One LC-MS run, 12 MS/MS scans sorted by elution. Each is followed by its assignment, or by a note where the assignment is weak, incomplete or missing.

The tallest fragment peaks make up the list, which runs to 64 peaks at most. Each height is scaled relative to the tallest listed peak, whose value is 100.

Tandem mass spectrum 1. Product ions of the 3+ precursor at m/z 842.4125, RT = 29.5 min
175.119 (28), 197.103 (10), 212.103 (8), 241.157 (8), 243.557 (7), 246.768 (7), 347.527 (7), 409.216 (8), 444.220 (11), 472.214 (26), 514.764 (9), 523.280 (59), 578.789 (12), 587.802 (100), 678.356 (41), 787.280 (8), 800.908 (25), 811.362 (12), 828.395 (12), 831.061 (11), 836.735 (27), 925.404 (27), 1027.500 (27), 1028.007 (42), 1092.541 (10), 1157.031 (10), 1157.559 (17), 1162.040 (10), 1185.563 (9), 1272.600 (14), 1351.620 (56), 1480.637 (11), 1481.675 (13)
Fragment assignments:
175.119	y1 +R
409.216	y3 +SF
678.356	y6 +PAT
523.280	y9^2 +PNR
587.802	y10^2 +E
800.908	y14^2
1027.500	y18^2
472.214	b4
811.362	b7 +PNQ
925.404	b8 +N
1351.620	b12
514.764	y9-17^2
1157.559	y10-17
578.789	y10-18^2
1272.600	y11-17
197.103	b2-17
444.220	a4
836.735	parent-17^3
212.103	internal PN
1028.007	y18^2 M+1
First choice: GRD(+14.02)EPNQNPTLDEPNRPATSFR
Match probability: 25%
Alternative assignments: GRDE(+14.02)PNQNPTLDEPNRPATSFR (10%)
Too few site-determining ions to place the modification firmly.
Precursor neutral mass: 2524.216 Da

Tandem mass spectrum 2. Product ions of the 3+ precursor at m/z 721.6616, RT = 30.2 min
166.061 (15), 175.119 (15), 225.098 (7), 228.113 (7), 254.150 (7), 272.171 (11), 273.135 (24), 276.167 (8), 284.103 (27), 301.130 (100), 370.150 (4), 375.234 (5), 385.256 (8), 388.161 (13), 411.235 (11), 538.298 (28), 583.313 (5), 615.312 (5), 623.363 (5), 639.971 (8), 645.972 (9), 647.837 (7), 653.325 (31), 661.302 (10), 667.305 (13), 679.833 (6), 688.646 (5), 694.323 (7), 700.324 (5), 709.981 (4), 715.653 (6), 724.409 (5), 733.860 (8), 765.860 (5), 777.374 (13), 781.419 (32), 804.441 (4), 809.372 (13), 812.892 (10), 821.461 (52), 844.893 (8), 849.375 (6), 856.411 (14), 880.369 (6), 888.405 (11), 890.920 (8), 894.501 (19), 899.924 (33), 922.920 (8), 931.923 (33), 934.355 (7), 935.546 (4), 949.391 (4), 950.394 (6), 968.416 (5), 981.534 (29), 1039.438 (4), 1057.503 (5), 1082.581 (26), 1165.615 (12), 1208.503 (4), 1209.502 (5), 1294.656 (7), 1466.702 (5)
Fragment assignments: none
First choice: no reliable match
Precursor neutral mass: 2161.963 Da

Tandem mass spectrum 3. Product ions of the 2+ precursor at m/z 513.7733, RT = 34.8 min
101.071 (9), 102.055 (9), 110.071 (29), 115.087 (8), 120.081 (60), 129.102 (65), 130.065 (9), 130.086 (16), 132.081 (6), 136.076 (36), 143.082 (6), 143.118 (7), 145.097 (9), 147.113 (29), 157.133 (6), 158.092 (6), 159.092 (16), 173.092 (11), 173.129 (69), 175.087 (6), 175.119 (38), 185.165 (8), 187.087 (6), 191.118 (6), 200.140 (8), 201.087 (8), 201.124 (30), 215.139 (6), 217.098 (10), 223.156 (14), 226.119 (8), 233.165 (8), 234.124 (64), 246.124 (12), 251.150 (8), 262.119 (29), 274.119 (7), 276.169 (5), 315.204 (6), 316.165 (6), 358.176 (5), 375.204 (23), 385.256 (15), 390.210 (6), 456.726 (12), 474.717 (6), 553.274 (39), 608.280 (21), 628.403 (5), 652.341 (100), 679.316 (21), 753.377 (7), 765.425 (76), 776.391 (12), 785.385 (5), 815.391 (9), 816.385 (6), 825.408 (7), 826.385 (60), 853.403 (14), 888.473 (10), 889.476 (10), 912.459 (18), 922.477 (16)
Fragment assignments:
175.119	y1 +R
390.210	y3 +TN
553.274	y4 +Y
652.341	y5 +V
765.425	y6 +I
262.119	b2 +NF
375.204	b3 +I
158.092	y1-17
358.176	b3-17
234.124	a2
120.081	imm. F
136.076	imm. Y
First choice: NFIVYTNR
Match probability: 98%
Precursor error: +2.5 ppm
Precursor neutral mass: 1025.532 Da

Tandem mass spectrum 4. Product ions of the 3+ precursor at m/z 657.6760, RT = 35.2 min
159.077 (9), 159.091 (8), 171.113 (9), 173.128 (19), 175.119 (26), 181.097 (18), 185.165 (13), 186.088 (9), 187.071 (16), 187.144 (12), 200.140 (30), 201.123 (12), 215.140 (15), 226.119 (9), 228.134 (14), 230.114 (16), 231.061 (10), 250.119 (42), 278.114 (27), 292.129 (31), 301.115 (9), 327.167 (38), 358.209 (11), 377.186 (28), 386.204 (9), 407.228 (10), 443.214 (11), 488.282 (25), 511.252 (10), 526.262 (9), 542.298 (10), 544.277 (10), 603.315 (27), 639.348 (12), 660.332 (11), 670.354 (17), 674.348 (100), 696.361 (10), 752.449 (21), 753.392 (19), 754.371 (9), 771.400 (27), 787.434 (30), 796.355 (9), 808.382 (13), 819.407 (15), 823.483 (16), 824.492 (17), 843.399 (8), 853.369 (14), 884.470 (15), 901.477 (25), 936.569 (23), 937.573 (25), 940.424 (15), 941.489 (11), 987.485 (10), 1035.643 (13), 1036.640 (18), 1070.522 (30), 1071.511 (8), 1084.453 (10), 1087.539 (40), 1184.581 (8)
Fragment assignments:
488.282	y5
603.315	y6 +D
674.348	y7 +A
787.434	y8 +I
901.477	y9 +N
1087.539	y11 +GE
544.277	y11^2
228.134	b2 +NL
542.298	b5 +KGQ(+0.98)
670.354	b6 +Q
771.400	b7 +T
386.204	b7^2
884.470	b8 +L
1184.581	b11 +GEN
1070.522	y11-17
327.167	b6-17^2
753.392	b7-18
754.371	b7-17
819.407	b16-17^2
200.140	a2
159.077	internal GQ(+0.98)-28
171.113	internal LG
187.071	internal GQ(+0.98)
187.144	internal TL-28
215.140	internal TL
230.114	internal QT
301.115	internal GEN
First choice: NLKGQ(+0.98)QTLGENIADNGGIK
Match probability: 75%
Alternative assignments: N(+0.98)LKGQQTLGENIADNGGIK (20%)
Too few site-determining ions to place the modification firmly.
Precursor neutral mass: 1970.006 Da

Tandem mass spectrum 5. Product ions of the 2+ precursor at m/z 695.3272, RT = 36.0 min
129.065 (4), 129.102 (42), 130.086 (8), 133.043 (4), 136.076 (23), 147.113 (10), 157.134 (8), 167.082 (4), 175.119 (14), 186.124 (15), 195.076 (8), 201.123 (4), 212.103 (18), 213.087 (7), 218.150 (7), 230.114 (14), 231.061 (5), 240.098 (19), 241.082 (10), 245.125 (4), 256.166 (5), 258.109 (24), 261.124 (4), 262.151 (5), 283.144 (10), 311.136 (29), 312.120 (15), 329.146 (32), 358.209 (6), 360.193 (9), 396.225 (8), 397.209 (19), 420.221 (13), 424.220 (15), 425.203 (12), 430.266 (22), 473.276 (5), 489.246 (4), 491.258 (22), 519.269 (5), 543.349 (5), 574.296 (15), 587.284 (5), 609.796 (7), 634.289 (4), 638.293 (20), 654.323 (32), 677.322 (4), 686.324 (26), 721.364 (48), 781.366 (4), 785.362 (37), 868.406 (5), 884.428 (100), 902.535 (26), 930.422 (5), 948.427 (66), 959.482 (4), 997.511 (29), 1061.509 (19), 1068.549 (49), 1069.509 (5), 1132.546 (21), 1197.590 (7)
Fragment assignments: none
First choice: no confident match
Precursor neutral mass: 1388.640 Da

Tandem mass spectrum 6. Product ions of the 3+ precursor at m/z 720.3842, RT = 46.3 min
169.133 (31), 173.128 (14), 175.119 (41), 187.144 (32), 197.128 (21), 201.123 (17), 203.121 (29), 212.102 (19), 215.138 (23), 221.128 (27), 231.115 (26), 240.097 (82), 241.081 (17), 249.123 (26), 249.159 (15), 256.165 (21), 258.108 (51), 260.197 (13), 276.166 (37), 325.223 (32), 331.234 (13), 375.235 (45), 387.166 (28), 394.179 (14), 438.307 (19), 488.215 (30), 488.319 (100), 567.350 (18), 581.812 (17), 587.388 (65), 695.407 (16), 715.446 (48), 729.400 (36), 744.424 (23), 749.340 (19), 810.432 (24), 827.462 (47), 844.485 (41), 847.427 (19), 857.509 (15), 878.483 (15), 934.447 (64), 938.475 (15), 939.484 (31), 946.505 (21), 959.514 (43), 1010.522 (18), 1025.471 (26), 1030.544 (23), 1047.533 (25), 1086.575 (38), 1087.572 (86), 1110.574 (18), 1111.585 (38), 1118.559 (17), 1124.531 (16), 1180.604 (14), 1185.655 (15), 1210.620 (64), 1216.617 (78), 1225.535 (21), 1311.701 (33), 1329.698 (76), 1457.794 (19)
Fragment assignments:
175.119	y1 +R
276.166	y2 +T
375.235	y3 +V
488.319	y4 +L
587.388	y5 +V
715.446	y6 +Q
844.485	y7 +E
959.514	y8 +N(+0.98)
1030.544	y9 +A
1087.572	y10 +G
1216.617	y11 +E
1329.698	y12 +L
1457.794	y13 +K
729.400	y13^2
827.462	y15^2 +PV
258.108	b2 +EQ
240.097	b2-18
241.081	b2-17
387.166	b3-18
488.215	b4-18
1111.585	b10-18
169.133	internal PV-28
173.128	internal VT-28
197.128	internal PV
201.123	internal VT
221.128	internal FT-28
231.115	internal FT-18
249.123	internal FT
325.223	internal PVK
438.307	internal PVKL
567.350	internal PVKLE
First choice: EQFTPVKLEGAN(+0.98)EQVLVTR
Match probability: 99%
Precursor error: +1.7 ppm
Precursor neutral mass: 2158.131 Da

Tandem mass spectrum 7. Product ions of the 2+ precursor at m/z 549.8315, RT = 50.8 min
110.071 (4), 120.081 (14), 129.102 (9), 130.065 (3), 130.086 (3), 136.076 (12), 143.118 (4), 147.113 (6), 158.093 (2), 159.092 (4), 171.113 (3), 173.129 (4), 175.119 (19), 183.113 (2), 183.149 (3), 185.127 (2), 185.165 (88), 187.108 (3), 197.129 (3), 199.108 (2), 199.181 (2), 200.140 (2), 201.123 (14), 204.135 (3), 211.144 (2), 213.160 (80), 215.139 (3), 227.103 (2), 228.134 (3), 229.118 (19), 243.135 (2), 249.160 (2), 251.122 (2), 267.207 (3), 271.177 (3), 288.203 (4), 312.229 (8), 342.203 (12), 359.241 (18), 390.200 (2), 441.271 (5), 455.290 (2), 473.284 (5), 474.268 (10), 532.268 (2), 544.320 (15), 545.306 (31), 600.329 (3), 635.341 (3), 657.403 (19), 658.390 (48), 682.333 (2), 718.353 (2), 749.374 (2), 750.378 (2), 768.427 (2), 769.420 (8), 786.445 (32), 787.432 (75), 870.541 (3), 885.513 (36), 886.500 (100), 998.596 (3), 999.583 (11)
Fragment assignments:
147.113	y1 +K
786.445	y7
885.513	y8 +V
213.160	b2 +LV
312.229	b3 +V
441.271	b4 +E
129.102	y1-18
130.086	y1-17
768.427	y7-18
185.165	a2
First choice: LVVEPTKSPK isolated at M+1
Match probability: 40%
Alternative assignments: VIEIVEQLR (30%)
More than one peptide fits the precursor and some of the fragments.
Precursor neutral mass: 1097.648 Da (M+1 peak)

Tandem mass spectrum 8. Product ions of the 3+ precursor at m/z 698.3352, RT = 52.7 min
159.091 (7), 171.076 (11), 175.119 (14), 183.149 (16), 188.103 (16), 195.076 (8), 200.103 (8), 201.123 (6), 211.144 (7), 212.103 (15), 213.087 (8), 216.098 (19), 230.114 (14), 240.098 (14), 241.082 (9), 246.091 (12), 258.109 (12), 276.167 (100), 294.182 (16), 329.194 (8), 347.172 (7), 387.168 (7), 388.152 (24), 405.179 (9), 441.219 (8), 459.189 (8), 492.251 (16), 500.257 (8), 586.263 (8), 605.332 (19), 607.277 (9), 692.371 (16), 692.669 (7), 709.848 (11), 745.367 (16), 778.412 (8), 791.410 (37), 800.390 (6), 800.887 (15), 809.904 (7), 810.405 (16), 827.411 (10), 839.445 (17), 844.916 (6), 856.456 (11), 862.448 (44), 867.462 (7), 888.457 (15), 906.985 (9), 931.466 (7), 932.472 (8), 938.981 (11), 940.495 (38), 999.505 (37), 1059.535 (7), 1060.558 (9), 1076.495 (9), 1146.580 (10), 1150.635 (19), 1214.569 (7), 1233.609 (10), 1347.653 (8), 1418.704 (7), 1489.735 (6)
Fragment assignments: none
First choice: unidentified
Precursor neutral mass: 2091.984 Da

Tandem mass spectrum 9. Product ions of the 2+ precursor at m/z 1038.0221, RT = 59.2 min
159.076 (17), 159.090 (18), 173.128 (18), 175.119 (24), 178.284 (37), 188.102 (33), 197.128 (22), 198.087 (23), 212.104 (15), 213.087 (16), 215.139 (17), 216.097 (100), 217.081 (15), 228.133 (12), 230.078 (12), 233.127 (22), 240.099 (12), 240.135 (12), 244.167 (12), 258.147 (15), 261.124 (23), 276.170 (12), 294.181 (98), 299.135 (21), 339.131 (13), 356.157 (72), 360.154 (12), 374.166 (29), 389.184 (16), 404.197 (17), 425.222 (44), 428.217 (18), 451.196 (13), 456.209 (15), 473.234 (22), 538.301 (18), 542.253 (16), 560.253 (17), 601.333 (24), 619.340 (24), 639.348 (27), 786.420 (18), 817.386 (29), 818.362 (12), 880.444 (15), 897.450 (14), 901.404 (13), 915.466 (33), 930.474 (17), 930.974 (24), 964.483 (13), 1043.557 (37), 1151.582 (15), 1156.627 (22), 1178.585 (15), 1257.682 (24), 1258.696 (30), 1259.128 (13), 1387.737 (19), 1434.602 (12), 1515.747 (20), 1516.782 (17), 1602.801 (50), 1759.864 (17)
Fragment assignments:
294.181	y2 +FK
425.222	y3 +M
538.301	y4 +I
639.348	y5 +T
786.420	y6 +F
915.466	y7 +E
1043.557	y8 +K
1156.627	y9 +L
1257.682	y10 +T
1515.747	y12 +ED(+14.02)
1602.801	y13 +S
930.474	y16^2 +TGV
216.097	b2 +NT
374.166	b4 +TG
473.234	b5 +V
818.362	b8 +SED(+14.02)
276.170	y2-18
897.450	y7-18
198.087	b2-18
299.135	b3-18
356.157	b4-18
456.209	b5-17
542.253	b6-18
901.404	b9-18
817.386	b15-17^2
188.102	a2
159.076	internal TG
197.128	internal TL-18
215.139	internal TL
217.081	internal SE
930.974	y16^2 M+1
1258.696	y10 M+1
First choice: NTTGVSED(+14.02)TLKEFTIMFK
Match probability: 60%
Alternative assignments: NTTGVSE(+14.02)DTLKEFTIMFK (25%)
Too few site-determining ions to place the modification firmly.
Precursor neutral mass: 2074.030 Da

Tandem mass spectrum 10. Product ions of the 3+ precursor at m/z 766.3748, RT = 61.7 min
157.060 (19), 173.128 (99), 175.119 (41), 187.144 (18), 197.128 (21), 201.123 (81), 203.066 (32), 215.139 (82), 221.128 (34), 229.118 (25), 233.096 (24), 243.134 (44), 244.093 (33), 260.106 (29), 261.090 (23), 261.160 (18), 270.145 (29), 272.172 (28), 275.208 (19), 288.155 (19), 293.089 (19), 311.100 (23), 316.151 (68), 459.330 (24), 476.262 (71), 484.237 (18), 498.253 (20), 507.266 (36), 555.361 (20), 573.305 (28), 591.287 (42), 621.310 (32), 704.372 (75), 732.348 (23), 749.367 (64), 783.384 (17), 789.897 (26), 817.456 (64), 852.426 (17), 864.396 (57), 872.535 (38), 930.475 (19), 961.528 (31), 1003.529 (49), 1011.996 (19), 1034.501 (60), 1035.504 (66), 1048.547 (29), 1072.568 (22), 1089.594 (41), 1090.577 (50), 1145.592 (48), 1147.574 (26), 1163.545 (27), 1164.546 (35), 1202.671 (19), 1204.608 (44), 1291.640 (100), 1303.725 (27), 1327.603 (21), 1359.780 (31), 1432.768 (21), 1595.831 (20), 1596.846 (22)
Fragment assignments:
175.119	y1 +R
507.266	y4 +GQF
621.310	y5 +N
749.367	y6 +Q
864.396	y7 +N(+0.98)
1034.501	y9 +GL
1163.545	y10 +E
201.123	b2 +SL
288.155	b3 +S
732.348	y6-17
270.145	b3-18
498.253	b5-18
173.128	a2
316.151	internal SLD
1035.504	y9 M+1
1164.546	y10 M+1
First choice: SLSLDIVDQYEGLN(+0.98)QNGQFR
Match probability: 90%
Precursor error: +2.4 ppm
Precursor neutral mass: 2296.103 Da

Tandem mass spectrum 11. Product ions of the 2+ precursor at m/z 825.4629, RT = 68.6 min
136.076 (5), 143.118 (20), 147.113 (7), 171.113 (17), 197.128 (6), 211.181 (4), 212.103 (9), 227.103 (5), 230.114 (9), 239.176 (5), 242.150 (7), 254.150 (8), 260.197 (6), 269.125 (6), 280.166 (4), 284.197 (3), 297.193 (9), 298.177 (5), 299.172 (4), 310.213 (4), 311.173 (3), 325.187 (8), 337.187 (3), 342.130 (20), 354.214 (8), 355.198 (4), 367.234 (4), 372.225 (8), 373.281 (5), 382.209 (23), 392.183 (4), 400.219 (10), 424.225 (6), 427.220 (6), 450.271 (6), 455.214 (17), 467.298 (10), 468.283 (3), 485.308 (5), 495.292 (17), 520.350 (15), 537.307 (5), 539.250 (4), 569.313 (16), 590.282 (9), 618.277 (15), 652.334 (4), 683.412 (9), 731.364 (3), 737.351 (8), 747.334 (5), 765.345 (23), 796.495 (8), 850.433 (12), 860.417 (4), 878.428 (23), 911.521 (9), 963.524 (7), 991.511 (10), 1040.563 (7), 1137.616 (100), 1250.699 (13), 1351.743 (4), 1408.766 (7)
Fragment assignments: none
First choice: no reliable match
Precursor neutral mass: 1648.911 Da

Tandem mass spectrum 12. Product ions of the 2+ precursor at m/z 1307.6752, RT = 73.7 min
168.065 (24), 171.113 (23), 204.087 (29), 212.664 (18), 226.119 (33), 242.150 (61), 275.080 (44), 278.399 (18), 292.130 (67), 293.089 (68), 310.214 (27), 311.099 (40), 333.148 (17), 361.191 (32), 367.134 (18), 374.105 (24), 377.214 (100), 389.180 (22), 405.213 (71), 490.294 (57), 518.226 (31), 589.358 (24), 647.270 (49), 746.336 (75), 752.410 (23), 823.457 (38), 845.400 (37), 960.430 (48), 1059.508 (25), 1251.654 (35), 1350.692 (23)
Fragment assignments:
490.294	y4
589.358	y5 +V
752.410	y6 +Y
823.457	y7 +A
1251.654	y11
171.113	b2 +IG
242.150	b3 +A
405.213	b4 +Y
226.119	internal PGA
292.130	internal GAY
389.180	internal PGAY
518.226	internal PGAYE
647.270	internal PGAYEE
First choice: IGAYLPGAYEEVVDVVN(+0.98)AYVLTEK isolated at M+1
Match probability: 90%
Precursor neutral mass: 2613.336 Da (M+1 peak)

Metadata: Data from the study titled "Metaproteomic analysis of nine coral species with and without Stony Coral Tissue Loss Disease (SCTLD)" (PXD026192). Coral skeleton with tissue was lysed in 5% SDS by brushing and tip sonication, then reduced (DTT), alkylated (CAA) and trypsin-digested on micro S-traps; label-free bottom-up LC-MS/MS on an Orbitrap Fusion Lumos. Recorded for this sample: organism: Meandrina meandrites; material: coral nubbin (tissue with skeleton). Protease: trypsin. Spectrometer: Orbitrap Fusion Lumos.